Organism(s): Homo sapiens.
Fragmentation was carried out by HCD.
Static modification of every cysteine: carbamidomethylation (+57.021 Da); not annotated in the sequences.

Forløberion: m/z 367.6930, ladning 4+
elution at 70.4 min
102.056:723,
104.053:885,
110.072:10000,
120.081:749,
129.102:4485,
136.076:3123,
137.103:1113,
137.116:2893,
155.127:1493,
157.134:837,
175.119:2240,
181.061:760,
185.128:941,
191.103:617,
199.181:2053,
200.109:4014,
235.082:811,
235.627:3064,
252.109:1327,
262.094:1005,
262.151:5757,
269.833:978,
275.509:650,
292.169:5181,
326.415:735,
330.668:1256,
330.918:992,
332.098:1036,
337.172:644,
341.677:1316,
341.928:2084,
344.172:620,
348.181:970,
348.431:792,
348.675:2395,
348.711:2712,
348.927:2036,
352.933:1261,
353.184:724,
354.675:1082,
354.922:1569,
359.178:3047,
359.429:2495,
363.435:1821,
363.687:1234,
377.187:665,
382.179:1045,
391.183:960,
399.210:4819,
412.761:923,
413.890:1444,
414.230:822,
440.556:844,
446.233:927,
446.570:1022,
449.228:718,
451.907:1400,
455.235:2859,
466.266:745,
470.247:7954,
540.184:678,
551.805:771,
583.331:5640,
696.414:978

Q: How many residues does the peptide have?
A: A total of 12 residues.

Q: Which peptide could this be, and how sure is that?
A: NNHYDKILAHSR
Confidence in the match: confident

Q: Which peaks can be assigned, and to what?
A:
- immonium H, 110.072
- y(4), 470.247
- y(2), 262.151
- y(5), 583.331
- y(5)++, 292.169
- y(3), 399.210
- y(3)++, 200.109
- immonium Y, 136.076
- y(4)++, 235.627
- y(6)++, 348.711
- y(1), 175.119
- prec-NH3++++, 363.435
- y(10)+++, 413.890
- y(11)+++, 451.907
- internal-NH, 252.109
- prec-NH3++++ isotope, 363.687
- y(3)-NH3, 382.179
- y(6), 696.414
- internal-LA, 185.128
- y(7)++, 412.761
- internal-LA-CO, 157.134
- y(9)++, 551.805
- y(7)+++, 275.509
- y(3)-H2O++, 191.103

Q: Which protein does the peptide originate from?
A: Periostin (POSTN, Q15063), residues 22 to 33.

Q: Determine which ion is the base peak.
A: m/z 110.072 represents immonium H, namely the immonium ion of histidine.

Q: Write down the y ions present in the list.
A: y1, y2, y3, y4, y5, y6, y7, y9, y10 and y11.